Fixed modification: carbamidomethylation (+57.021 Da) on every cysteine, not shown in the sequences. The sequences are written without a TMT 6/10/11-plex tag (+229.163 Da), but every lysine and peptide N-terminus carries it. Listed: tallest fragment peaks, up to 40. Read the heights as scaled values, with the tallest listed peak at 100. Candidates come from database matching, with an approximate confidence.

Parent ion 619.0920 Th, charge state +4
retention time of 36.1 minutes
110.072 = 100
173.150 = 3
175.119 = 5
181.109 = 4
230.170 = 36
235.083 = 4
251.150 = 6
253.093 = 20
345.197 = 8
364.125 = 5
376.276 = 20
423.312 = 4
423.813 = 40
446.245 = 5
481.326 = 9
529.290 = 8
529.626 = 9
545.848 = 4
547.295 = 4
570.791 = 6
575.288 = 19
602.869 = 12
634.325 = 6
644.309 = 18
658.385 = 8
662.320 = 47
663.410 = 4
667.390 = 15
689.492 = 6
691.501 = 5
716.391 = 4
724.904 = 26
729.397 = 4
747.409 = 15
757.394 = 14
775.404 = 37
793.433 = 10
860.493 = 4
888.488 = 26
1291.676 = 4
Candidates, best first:
1. DTESLLHDENEDLKK: 0.99
Modifications: only the fixed ones
Cleavages seen: 13 of 14
Protein match: Peptide chain release factor 1-like, mitochondrial (Mtrf1l, Q8BJU9)
Location: 73-87
Taxon: Mus musculus
Precursor neutral mass: 2472.339 Da
Residues whose order the peaks leave open: L13-K14
Interpreted peaks: 110.072 = imm. H, 230.170 = cleaved tag, 251.150 = internal-LH, 253.093 = internal-HD, 345.197 = b1+, 376.276 = y1+, 423.813 = y3++, 446.245 = b2+, 481.326 = y4++, 529.290 = y9+++, 529.626 = y9+++ iso1, 545.848 = y5++, 547.295 = a3+, 570.791 = b8++, 575.288 = b3+, 602.869 = y6++, 634.325 = a4+, 644.309 = b4-H2O+, 658.385 = y7-H2O++, 662.320 = b4+, 667.390 = y7++, 716.391 = y8-NH3++, 724.904 = y8++, 747.409 = a5+, 757.394 = b5-H2O+, 775.404 = b5+, 793.433 = y9++, 860.493 = a6+, 888.488 = b6+

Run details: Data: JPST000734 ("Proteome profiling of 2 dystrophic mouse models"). The sample was sourced from Mus musculus. Sample details: strain: C57BL/6 background; material: tibialis anterior muscle; health: mixed: healthy and Duchenne muscular dystrophy models; time: 80 weeks of age; multiplexed genotypes: wild type, mdx, mdx52 (3 mice each); fraction: IEF fraction 35. Protein digestion was performed with trypsin. Instrument = Q Exactive; fragmentation = HCD.